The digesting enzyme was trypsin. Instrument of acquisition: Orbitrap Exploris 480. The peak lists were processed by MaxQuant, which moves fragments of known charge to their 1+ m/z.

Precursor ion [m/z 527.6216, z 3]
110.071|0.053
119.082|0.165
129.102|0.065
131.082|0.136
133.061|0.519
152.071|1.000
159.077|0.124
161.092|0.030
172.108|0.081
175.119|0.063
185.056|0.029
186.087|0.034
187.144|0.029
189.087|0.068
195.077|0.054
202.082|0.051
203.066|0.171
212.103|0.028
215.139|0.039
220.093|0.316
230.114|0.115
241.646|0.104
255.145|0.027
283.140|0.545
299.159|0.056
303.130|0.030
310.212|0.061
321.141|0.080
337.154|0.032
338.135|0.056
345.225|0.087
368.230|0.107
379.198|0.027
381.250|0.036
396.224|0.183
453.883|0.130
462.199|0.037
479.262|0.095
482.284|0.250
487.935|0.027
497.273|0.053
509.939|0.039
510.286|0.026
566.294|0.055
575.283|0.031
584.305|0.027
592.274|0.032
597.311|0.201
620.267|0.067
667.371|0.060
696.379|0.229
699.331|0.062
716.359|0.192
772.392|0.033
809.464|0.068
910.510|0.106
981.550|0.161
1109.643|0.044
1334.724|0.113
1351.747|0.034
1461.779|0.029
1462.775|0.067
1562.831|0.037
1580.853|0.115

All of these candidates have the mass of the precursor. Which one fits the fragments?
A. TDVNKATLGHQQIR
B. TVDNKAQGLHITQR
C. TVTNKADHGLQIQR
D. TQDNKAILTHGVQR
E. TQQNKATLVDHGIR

E
How many b and y ions does each candidate match? 1 for A, 2 for B, 1 for C, 3 for D and 14 for E.

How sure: firm, 99%
Matched peaks: 110.071: H immonium, 175.119: y1+, 212.103: b2-H2O+, 230.114: b2+, 241.646: y4++, 299.159: y5++, 345.225: y3+, 482.284: y4+, 597.311: y5+, 667.371: y12-H2O++, 696.379: y6+, 772.392: b7+, 809.464: y7+, 910.510: y8+, 981.550: y9+, 1109.643: y10+, 1334.724: y12-NH3+, 1351.747: y12+, 1462.775: y13-NH3+, 1580.853: p+